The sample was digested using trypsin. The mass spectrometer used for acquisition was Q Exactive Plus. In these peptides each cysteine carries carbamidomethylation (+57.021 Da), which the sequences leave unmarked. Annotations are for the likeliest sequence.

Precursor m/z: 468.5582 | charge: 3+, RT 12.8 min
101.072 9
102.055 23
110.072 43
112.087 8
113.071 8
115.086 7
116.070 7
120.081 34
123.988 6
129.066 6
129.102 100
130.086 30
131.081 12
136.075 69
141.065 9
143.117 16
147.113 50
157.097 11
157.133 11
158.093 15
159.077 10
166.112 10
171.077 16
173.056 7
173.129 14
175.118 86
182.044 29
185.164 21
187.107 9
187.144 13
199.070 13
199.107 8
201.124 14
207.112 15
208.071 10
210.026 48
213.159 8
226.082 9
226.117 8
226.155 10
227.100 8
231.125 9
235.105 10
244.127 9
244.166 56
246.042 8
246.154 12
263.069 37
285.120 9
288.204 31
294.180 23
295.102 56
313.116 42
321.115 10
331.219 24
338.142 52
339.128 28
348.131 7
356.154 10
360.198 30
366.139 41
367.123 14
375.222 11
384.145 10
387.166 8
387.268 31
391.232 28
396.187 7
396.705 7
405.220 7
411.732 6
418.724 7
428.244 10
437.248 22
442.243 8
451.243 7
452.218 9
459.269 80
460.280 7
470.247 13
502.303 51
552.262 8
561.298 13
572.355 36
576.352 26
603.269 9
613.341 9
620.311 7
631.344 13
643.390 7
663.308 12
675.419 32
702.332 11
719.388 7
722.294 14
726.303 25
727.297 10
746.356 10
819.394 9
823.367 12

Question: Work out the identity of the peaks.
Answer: y(1) +R = 175.118; y(2) +I = 288.204; y(3) +V = 387.268; y(4) +D = 502.303; y(5) +E = 631.344; y(6) +D = 746.356; b(2) +DK = 244.127; b(6)^2 = 387.166; y(1)-NH3 = 158.093; y(5)-H2O = 613.341; b(2)-H2O = 226.117; b(2)-NH3 = 227.100; parent^2 = 702.332; imm(E) = 102.055; imm(H) = 110.072; imm(R-NH3) = 112.087; imm(Y) = 136.075

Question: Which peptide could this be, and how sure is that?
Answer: DKHYNDEDVIR
Probability correct: 0.98
Other contenders: none

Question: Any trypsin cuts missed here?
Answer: 1 found, after K2.

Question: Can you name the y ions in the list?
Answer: y1, y2, y3, y4, y5 and y6.

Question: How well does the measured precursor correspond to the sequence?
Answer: Using the theoretical m/z of 468.5565, one obtains an error of +3.6 ppm.

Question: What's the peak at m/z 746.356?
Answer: The peak at m/z 746.356 is the ion y(6), which here means the last 6 residues (DEDVIR), charge 1+.